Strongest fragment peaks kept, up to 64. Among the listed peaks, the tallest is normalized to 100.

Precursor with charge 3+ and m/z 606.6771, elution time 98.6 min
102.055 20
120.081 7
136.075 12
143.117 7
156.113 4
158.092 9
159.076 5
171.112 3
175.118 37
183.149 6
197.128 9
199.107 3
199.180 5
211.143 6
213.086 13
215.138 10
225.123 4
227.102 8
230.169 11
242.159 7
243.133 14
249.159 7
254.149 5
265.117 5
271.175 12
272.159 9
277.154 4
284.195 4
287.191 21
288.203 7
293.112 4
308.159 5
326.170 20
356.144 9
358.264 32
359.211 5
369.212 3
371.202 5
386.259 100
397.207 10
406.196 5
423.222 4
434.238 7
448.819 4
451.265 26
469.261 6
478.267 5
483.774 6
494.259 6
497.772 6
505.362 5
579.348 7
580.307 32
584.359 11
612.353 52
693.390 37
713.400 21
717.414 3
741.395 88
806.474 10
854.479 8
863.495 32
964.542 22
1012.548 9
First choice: [TMT6plex]-GVPEELTGLLEYLR 99%
Modified residues: a TMT 6/10/11-plex tag on the N-terminus | Molecular formula: C80[13C]4H137N18[15N]O25 | Explained intensity: 86% | Bonds covered: 12 of 13 | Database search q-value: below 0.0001 | Protein match: Transient receptor potential cation channel subfamily V member 2 (Trpv2, Q9WTR1) | Protein positions: 82-95 | Organism: Mus musculus
What each peak is:
m/z 175.118: y1
m/z 288.203: y2
m/z 451.265: y3
m/z 580.307: y4
m/z 693.390: y5
m/z 806.474: y6
m/z 863.495: y7
m/z 964.542: y8
m/z 287.191: b1
m/z 386.259: b2
m/z 612.353: b4
m/z 741.395: b5
m/z 854.479: b6
m/z 1012.548: b8
m/z 158.092: y1-NH3
m/z 271.175: y2-NH3
m/z 434.238: y3-NH3
m/z 358.264: a2
m/z 584.359: a4
m/z 713.400: a5
m/z 143.117: internal-GL-CO
m/z 159.076: internal-TG
m/z 171.112: internal-GL
m/z 197.128: internal-VP
m/z 199.107: internal-PE-CO
m/z 215.138: internal-LT
m/z 225.123: internal-EL-H2O
m/z 227.102: internal-PE
m/z 243.133: internal-EL
m/z 249.159: internal-YL-CO
m/z 254.149: internal-LTG-H2O
m/z 265.117: internal-EY-CO
m/z 272.159: internal-LTG
m/z 277.154: internal-YL
m/z 284.195: internal-GLL
m/z 293.112: internal-EY
m/z 308.159: internal-VPE-H2O
m/z 326.170: internal-VPE
m/z 356.144: internal-PEE
m/z 406.196: internal-LEY
m/z 102.055: imm(E)
m/z 136.075: imm(Y)
m/z 230.169: cleaved tag

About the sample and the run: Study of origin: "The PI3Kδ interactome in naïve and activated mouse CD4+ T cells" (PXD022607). The sample analysed here came from Mus musculus. Sample conditions: material: CD4+ T cell blasts; extract: streptavidin affinity purification; mixed: p110δ-AviTag vs control pull-down, unstimulated vs TCR-stimulated. Protease for the digest: trypsin. Fragment spectra were generated by HCD and measured on Q Exactive Plus.